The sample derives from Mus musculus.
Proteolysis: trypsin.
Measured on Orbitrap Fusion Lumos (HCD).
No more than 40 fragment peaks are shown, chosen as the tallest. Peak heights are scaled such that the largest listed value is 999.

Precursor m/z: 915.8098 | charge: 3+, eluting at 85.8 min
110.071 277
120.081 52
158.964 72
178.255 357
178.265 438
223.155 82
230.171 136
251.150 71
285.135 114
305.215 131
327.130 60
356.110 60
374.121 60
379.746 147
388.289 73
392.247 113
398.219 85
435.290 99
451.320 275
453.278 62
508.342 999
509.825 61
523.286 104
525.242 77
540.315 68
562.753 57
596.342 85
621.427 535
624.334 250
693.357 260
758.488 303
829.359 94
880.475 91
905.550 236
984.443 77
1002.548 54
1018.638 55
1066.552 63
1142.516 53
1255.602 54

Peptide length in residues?
It contains 19 residues.

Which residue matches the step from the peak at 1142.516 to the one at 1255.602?
It works out to 113.086, which fits leucine or isoleucine (L/I) (residue mass 113.084).

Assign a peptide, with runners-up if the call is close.
[TMTpro]-SM[Oxidation]TC[Carbamidomethyl]PSTGLEEDVLFHIGK[TMTpro], 85% or [TMTpro]-SMTC[Carbamidomethyl]P[Oxidation]STGLEEDVLFHIGK[TMTpro], 15%

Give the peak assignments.
508.342 y2, 621.427 y3, 758.488 y4, 110.071 H immonium, 451.320 y1, 905.550 y5, 379.746 y4 2+, 305.215 whole tag, 285.135 int FH, 392.247 b1, 398.219 int LFH, 223.155 int HI-CO, 984.443 b6, 251.150 int HI, 453.278 y5 2+, 509.825 y6 2+, 374.121 int EED, 356.110 int EED-H2O, 1018.638 y6, 1255.602 b9, 1142.516 b8, 120.081 F immonium

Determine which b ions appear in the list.
b1, b6, b8 and b9.

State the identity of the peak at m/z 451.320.
The ion y1 accounts for m/z 451.320: the last residue (K), charge 1+.

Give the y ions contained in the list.
y1, y2, y3, y4, y5 and y6.

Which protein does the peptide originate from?
2-oxoglutarate dehydrogenase complex component E1 (Ogdh, Q60597), residues 601 to 619.